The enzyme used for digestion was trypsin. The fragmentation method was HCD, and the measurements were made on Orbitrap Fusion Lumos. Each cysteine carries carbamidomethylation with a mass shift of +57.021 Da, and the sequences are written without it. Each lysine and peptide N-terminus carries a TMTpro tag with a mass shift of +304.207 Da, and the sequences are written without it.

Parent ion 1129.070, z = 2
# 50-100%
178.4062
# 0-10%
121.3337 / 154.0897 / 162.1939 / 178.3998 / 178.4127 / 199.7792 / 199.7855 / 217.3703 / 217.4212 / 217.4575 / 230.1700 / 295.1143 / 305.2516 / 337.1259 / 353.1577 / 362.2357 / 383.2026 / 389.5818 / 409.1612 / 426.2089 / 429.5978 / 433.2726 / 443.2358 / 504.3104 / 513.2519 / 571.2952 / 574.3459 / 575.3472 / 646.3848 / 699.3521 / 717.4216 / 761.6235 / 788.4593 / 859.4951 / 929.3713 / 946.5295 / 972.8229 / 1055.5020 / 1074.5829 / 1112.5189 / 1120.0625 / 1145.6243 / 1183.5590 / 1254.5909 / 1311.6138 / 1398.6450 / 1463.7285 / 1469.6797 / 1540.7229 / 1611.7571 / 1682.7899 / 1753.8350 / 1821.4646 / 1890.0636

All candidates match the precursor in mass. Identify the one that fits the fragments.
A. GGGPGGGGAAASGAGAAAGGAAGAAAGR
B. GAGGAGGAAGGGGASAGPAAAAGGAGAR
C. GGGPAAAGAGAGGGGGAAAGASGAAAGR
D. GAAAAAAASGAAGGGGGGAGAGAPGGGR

D. The matched b and y ions number 1 for A, 2 for B, 1 for C and 25 for D.

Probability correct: 99%
Assignments: b1 = 362.2357 | y5-NH3 = 426.2089 | b2 = 433.2726 | y5 = 443.2358 | b3 = 504.3104 | y7 = 571.2952 | b4 = 575.3472 | b5 = 646.3848 | y9 = 699.3521 | b6 = 717.4216 | b7 = 788.4593 | b8 = 859.4951 | b9 = 946.5295 | y15 = 1055.5020 | b11 = 1074.5829 | y16 = 1112.5189 | p-H2O++ = 1120.0625 | b12 = 1145.6243 | y17 = 1183.5590 | y18 = 1254.5909 | y19 = 1311.6138 | y20 = 1398.6450 | y21 = 1469.6797 | y22 = 1540.7229 | y23 = 1611.7571 | y24 = 1682.7899 | y25 = 1753.8350